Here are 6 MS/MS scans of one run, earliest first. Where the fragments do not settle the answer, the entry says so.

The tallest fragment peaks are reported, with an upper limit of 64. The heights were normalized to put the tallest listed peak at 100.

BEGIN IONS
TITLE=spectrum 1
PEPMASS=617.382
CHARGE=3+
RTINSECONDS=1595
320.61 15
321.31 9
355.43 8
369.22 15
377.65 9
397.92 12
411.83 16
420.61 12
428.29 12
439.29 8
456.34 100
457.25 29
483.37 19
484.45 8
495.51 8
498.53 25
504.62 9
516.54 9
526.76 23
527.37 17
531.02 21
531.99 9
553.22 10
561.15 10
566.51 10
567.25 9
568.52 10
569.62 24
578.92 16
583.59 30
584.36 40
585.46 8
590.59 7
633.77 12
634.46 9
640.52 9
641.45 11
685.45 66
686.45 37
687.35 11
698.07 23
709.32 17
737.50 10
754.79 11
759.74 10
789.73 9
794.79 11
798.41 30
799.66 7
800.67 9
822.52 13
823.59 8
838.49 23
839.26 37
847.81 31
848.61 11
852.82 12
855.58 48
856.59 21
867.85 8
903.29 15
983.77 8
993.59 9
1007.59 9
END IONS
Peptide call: MAAALARLGLRPVKQVR 70%
Marked peaks: 428.29 (b9(2+)) | 498.53 (y8(2+)) | 583.59 (y10(2+)) | 685.45 (b7) | 686.45 (b7 M+1) | 798.41 (b8) | 838.49 (b16(2+) or b9-17) | 855.58 (b9) | 856.59 (b9 M+1)

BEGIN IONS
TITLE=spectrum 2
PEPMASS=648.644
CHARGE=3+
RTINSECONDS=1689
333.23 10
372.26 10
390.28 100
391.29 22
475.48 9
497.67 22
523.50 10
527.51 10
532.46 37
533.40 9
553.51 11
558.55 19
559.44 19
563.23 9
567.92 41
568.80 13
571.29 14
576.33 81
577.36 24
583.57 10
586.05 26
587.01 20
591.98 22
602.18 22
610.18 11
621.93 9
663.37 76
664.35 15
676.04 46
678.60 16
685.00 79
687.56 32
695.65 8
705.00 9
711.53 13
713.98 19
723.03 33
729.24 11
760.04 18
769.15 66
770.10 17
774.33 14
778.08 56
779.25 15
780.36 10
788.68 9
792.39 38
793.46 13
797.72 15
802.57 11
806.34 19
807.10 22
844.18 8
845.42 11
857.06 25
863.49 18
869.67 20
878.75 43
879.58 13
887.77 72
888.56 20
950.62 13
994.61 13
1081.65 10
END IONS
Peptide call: TSVYIELGSDSSEDTVNK 90%
PTMs: none | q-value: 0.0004
Marked peaks: 497.67 (y9(2+)) | 567.92 (b11-18(2+)) | 576.33 (y5) | 577.36 (y5 M+1) | 676.04 (b13-18(2+)) | 685.00 (b13(2+)) | 774.33 (y7-18) | 792.39 (y7) | 793.46 (y7 M+1) | 806.34 (b7) | 845.42 (b8-18) | 863.49 (b8) | 878.75 (y16(2+)) | 950.62 (b9) | 994.61 (y9) | 1081.65 (y10)

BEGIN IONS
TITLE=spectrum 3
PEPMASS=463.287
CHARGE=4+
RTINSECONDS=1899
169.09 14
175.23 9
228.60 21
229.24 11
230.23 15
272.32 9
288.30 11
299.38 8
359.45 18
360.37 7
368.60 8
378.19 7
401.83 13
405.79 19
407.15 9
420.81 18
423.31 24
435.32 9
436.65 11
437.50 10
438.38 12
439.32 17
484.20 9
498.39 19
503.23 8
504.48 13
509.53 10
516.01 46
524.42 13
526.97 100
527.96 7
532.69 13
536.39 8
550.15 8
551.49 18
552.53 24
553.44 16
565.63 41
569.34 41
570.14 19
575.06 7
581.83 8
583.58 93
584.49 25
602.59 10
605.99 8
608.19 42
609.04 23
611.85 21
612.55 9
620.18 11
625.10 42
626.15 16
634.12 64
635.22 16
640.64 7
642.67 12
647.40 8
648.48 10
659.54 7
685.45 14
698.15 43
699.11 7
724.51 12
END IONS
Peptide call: MAAALARLGLRPVKQVR 90%
PTMs: none | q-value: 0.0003
Marked peaks: 175.23 (y1 or a2) | 498.39 (y8(2+)) | 526.97 (y9(2+)) | 550.15 (y15(3+)) | 583.58 (y10(2+)) | 685.45 (b7)

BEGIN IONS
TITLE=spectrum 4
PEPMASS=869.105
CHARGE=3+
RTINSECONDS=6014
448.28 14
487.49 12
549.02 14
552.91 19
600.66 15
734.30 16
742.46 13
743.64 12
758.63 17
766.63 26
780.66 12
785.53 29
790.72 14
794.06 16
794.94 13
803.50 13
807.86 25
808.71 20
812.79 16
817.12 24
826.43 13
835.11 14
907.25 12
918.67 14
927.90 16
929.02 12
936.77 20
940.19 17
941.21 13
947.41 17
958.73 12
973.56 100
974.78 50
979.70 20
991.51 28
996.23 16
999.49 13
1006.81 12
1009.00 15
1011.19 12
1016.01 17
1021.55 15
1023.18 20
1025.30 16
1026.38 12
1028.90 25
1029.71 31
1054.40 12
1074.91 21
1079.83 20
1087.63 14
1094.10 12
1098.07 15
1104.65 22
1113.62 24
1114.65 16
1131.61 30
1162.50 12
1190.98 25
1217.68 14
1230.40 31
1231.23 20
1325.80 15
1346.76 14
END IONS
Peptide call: QWSEGQQFLLEQGTPSDILGMLK 90%
PTMs: none | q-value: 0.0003
Marked peaks: 448.28 (y4) | 766.63 (b13(2+)) | 817.12 (b14(2+)) | 826.43 (b7-18) | 973.56 (y9) | 991.51 (b8) | 1023.18 (b18(2+)) | 1079.83 (b19(2+)) | 1104.65 (b9) | 1131.61 (y11) | 1217.68 (b10) | 1230.40 (b22(2+)) | 1346.76 (b11)

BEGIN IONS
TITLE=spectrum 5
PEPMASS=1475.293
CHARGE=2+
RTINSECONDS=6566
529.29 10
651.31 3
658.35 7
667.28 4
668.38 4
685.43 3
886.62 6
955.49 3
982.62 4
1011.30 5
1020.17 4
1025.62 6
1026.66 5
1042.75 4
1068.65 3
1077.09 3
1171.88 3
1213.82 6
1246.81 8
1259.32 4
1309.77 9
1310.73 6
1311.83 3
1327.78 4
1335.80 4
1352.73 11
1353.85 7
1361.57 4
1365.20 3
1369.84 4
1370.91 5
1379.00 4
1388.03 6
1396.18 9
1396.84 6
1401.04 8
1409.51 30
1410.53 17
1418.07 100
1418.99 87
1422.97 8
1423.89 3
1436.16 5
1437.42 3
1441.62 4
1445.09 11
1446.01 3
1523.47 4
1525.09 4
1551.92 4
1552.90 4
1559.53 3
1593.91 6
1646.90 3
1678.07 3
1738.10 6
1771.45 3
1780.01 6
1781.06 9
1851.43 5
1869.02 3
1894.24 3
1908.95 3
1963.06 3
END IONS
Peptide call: DNTQLLINQLWQLPTERVEEAIVAR 99%
PTMs: none | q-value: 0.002
Marked peaks: 529.29 (y5) | 658.35 (y6) | 667.28 (b6-18) | 668.38 (b6-17) | 886.62 (y8) | 955.49 (y16(2+)) | 1025.62 (y9-17) | 1042.75 (y9) | 1352.73 (y12-17 or b23(2+)) | 1369.84 (y12) | 1418.07 (y24(2+)) | 1593.91 (y14-17) | 1678.07 (b14) | 1780.01 (y15-17)

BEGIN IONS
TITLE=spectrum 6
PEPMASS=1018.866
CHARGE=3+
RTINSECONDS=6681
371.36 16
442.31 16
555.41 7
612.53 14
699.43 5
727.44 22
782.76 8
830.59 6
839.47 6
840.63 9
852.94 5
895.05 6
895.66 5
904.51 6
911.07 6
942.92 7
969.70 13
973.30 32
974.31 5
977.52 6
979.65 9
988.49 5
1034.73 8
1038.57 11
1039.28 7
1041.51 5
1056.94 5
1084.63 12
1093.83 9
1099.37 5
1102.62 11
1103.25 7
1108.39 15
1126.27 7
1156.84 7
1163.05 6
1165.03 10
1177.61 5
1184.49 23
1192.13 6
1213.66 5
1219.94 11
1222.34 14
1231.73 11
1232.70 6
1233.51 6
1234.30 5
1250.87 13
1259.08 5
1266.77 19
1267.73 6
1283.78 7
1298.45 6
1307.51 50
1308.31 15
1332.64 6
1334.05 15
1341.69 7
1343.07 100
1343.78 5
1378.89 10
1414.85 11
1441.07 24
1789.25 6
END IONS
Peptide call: LLFDQAYQMRPSIIFFDEIDGLAPVR 99%
PTMs: none | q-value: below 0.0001
Marked peaks: 371.36 (y3) | 442.31 (y4) | 555.41 (y5) | 612.53 (y6) | 727.44 (y7) | 782.76 (b13(2+)) | 840.63 (y8) | 895.05 (y16(2+)) | 969.70 (y9) | 973.30 (y17(2+)) | 979.65 (b8) | 1034.73 (b17-18(2+)) | 1038.57 (y18(2+)) | 1084.63 (y10) | 1093.83 (y19-18(2+)) | 1102.62 (y19(2+)) | 1108.39 (b18(2+)) | 1165.03 (b19(2+)) | 1184.49 (y20(2+)) | 1219.94 (y21(2+)) | 1222.34 (b20(2+)) | 1231.73 (y11) | 1232.70 (y11 M+1) | 1250.87 (b21(2+)) | 1266.77 (b10) | 1267.73 (b10 M+1) | 1283.78 (y22(2+)) | 1298.45 (b22-18(2+)) | 1307.51 (b22(2+)) | 1334.05 (b23-18(2+)) | 1343.07 (b23(2+)) | 1378.89 (y12) | 1414.85 (y24(2+)) | 1441.07 (b25(2+))

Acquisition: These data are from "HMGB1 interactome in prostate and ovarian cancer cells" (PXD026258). Sample species: Homo sapiens. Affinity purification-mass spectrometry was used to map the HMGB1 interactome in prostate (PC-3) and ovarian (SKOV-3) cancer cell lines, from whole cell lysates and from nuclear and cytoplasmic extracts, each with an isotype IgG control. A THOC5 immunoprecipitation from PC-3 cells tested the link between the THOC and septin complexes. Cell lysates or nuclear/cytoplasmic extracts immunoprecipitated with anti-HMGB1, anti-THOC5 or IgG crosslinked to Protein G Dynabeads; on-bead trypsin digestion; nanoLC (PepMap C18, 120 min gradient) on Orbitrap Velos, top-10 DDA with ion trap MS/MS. Experimental condition: material: cancer cells. The peptides come from proteins digested with trypsin. Instrument: LTQ Orbitrap Velos (fragmentation by CID). Expect fragment mass errors of up to 0.5 m/z.